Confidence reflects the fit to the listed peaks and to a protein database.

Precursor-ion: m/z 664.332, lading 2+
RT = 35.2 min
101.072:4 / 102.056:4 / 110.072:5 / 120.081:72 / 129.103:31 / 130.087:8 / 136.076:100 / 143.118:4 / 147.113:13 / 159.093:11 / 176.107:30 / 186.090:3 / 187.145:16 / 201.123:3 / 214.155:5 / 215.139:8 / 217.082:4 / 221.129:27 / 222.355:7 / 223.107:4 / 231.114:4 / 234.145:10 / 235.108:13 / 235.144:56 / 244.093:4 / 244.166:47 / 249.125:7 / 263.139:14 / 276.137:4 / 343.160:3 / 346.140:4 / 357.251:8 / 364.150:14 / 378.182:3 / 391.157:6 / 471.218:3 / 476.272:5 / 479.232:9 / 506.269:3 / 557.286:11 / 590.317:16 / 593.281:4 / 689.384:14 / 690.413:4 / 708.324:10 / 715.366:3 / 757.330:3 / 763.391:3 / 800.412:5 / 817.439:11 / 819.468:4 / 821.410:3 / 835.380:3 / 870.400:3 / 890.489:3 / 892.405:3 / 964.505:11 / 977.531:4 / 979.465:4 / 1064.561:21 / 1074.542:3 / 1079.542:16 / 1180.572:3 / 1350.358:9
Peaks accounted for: immonium F 120.081; y1-H2O 129.103; a2 221.129; y9 1079.542; y5 590.317; y6 689.384; b3 364.150; y1 147.113; y8 964.505; y7 817.439; y2 234.145; y1-NH3 130.087; b2 249.125; y7-NH3 800.412; y4 476.272; b2-H2O 231.114; immonium E 102.056; b3-H2O 346.140; immonium Q 101.072; VNE internal 343.160; y10 1180.572; QVNE internal 471.218
Candidate sequences:
* FTDFQVNEISK - 99%
Mods: none | Cleavages seen: 9 of 10 | Protein: TRUD domain-containing protein (BJF96_g8940, A0A2J8CZ62) | Location: 41-51 | Protein's organism: Verticillium dahliae | Observed mass: 1326.649 Da | Residues whose order the peaks leave open: E8-I9

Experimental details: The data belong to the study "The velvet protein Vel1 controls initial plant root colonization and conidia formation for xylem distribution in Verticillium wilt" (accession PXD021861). Sample origin: Verticillium dahliae JR2. The sample: strain: JR2; material: vegetative mycelium; medium: potato dextrose medium; time: 72 h growth; extract: GFP-Trap affinity pull-down eluate. The sample was digested using trypsin. Note that the data were acquired on Q Exactive HF with HCD fragmentation.